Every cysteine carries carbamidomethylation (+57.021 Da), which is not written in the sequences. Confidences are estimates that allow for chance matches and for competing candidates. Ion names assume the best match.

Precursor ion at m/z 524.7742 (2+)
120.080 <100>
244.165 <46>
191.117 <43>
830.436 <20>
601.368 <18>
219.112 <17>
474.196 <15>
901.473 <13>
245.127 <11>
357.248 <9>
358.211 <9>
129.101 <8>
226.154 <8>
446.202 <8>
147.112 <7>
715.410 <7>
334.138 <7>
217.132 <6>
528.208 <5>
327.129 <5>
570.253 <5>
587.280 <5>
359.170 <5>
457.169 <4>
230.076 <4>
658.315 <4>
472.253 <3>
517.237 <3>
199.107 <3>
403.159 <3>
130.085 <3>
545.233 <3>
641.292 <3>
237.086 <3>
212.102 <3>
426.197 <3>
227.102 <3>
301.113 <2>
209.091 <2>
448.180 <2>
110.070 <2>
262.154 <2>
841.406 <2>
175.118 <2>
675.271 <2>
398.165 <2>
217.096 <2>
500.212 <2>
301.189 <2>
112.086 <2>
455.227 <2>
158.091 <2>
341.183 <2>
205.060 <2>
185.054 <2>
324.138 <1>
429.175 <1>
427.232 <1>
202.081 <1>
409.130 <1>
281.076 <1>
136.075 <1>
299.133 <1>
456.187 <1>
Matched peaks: 147.112: y1+ +K | 244.165: y2+ +P | 357.248: y3+ +L | 601.368: y5+ +PF | 301.189: y5++ | 715.410: y6+ +N | 358.211: y6++ | 830.436: y7+ +D | 901.473: y8+ +A | 219.112: b2+ +FA | 334.138: b3+ +D | 448.180: b4+ +N | 545.233: b5+ +P | 129.101: y1-H2O+ | 130.085: y1-NH3+ | 226.154: y2-H2O+ | 528.208: b5-NH3+ | 675.271: b6-NH3+ | 191.117: a2+ | 517.237: a5+ | 202.081: internal-DN-CO | 212.102: internal-NP | 217.132: internal-PF-CO | 230.076: internal-DN | 245.127: internal-PF | 301.113: internal-ADN | 327.129: internal-DNP | 359.170: internal-NPF | 398.165: internal-ADNP | 472.253: internal-NPFL | 474.196: internal-DNPF | 120.080: immonium F
Best hit: FADNPFLPK
Estimated probability: 99%
PTMs: none
Molecular formula: C51H73N11O13
Calculated monoisotopic mass: 1047.5389 Da
Mass error: -4.8 ppm
Intensity explained: 83%
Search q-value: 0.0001
Source protein: 2-amino-4-hydroxy-6-hydroxymethyldihydropteridine pyrophosphokinase (Fjoh_1719, A5FJ71)
Protein positions: 211-219
Taxon: Flavobacterium johnsoniae
Order taken from the database: none

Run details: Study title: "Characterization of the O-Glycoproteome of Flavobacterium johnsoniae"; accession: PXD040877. Sample from Flavobacterium johnsoniae UW101. Conditions of this sample: strain: UW101; material: soluble fraction; extract: SDS-PAGE gel bands, trypsin digest. Protease: trypsin. The mass spectrometer was Orbitrap Fusion Lumos.